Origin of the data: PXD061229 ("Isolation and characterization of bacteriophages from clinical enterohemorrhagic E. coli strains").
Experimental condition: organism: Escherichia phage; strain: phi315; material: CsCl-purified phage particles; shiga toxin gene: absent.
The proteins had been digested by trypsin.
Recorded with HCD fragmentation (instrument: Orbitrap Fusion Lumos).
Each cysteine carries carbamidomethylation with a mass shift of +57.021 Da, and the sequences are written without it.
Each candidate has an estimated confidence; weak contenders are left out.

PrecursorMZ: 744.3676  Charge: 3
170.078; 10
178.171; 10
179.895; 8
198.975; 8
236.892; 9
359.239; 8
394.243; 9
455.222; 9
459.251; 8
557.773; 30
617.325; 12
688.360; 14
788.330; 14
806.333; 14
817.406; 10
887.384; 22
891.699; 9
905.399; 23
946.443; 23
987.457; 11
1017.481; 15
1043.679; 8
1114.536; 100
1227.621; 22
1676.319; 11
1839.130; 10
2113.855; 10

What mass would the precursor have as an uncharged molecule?
2230.081 Da, where the mass equals 3 times (m/z − 1.00728).

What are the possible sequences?
ETYGPGSNVVLPAEEAEELAR
Certainty: 0.99

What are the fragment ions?
359.239 → y3
617.325 → y5
688.360 → y6
817.406 → y7
946.443 → y8
1017.481 → y9
1114.536 → y10
557.773 → y10^2
1227.621 → y11
806.333 → b8
905.399 → b9
788.330 → b8-H2O
887.384 → b9-H2O
455.222 → int(PGSNV)

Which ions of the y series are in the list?
y3, y5, y6, y7, y8, y9, y10 and y11.

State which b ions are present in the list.
b8 and b9.